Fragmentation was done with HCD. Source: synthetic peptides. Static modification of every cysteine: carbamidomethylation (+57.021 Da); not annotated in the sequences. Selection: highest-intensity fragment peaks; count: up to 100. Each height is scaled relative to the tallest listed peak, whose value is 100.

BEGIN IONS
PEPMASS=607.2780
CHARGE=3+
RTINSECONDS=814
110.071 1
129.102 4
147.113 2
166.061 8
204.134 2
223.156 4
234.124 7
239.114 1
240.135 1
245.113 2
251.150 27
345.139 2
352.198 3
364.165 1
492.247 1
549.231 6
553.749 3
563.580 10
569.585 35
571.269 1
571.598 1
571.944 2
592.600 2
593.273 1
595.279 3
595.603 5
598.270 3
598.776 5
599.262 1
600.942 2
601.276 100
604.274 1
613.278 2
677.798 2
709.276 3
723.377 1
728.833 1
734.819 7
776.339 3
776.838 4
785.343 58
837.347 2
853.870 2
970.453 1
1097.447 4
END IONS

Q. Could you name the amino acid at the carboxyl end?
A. Residue: lysine (K).

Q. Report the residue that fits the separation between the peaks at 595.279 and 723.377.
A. A gap of 128.098 fits lysine (K), residue mass 128.095.

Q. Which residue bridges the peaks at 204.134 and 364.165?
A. Difference 160.031, in line with cysteine (C) with carbamidomethylation (residue mass 160.031).

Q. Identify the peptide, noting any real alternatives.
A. IHTNEKPYQCNACGK (almost certain)

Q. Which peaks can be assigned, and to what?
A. precursor-H2O+++ 601.276; y13++ 785.343; y14+++ 569.585; b2 251.150; y12++ 734.819; y9++ 549.231; y9 1097.447; a2 223.156; y13-NH3++ 776.838; y1-H2O 129.102; b3 352.198; y13-H2O++ 776.339; b5 595.279; y6 709.276; y10++ 613.278; y14++ 853.870; y2 204.134; int TNE 345.139; y1 147.113; y11++ 677.798; imm(H) 110.071; b8++ 492.247; b6 723.377; int HT 239.114; b12++ 728.833; y3 364.165